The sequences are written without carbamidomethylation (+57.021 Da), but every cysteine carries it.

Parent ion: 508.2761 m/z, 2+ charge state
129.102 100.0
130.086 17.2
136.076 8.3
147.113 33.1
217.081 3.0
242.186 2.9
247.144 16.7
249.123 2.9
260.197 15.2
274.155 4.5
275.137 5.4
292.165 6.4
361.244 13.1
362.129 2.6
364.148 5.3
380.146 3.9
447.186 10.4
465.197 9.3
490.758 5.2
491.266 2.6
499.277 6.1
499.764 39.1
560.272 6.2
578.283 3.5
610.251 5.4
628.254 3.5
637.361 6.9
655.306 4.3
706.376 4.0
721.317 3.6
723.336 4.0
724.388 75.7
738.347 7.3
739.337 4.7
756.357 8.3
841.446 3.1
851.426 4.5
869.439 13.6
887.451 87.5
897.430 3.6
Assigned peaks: y1 147.11, y2 260.20, y3 361.24, y5 637.36, y6 724.39, y7 887.45, b2 292.17, b5 655.31, b6 756.36, b7 869.44, y1-18 129.10, y1-17 130.09, y2-18 242.19, y6-18 706.38, b2-18 274.16, b2-17 275.14, b6-18 738.35, b7-18 851.43, a7 841.45, precursor-17^2 499.76, int SE 217.08, int FT 249.12, int SEF 364.15, int YSE 380.15, int SEFT 465.20, Y immonium 136.08
Proposed peptides:
1. KYSEFTLK: 99%
Chemical formula: C48H74N10O14 | Calculated mass: 1014.5386 Da | Mass error: -0.9 ppm | Matched intensity: 86% | Residues whose order the peaks leave open: E4-F5

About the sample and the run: Sample conditions: run type: standard. The technique used to fragment the peptides was HCD. The sample consists of synthetic peptides.